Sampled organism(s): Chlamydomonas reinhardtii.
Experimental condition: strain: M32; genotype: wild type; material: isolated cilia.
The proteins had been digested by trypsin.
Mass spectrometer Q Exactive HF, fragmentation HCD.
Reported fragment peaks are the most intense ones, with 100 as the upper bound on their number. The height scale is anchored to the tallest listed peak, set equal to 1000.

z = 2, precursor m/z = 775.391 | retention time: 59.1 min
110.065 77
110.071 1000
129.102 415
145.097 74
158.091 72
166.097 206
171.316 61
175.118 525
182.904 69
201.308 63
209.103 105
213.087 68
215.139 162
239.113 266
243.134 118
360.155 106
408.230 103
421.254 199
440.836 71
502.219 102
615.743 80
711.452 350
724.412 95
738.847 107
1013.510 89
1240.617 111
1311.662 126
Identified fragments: 175.12 (y1) | 724.41 (y6) | 1013.51 (y9) | 1240.62 (y11) | 1311.66 (y12) | 239.11 (b2) | 158.09 (y1-NH3) | 408.23 (y3-NH3) | 209.10 (int(AH)) | 421.25 (int(VAHL)) | 110.07 (imm H)
Putative peptide: HTANLSSDEVAHLR (very likely)
Modifications: none | Calculated mass: 1548.7645 Da | Cleavages seen: 5 of 13 | Organism: Chlamydomonas reinhardtii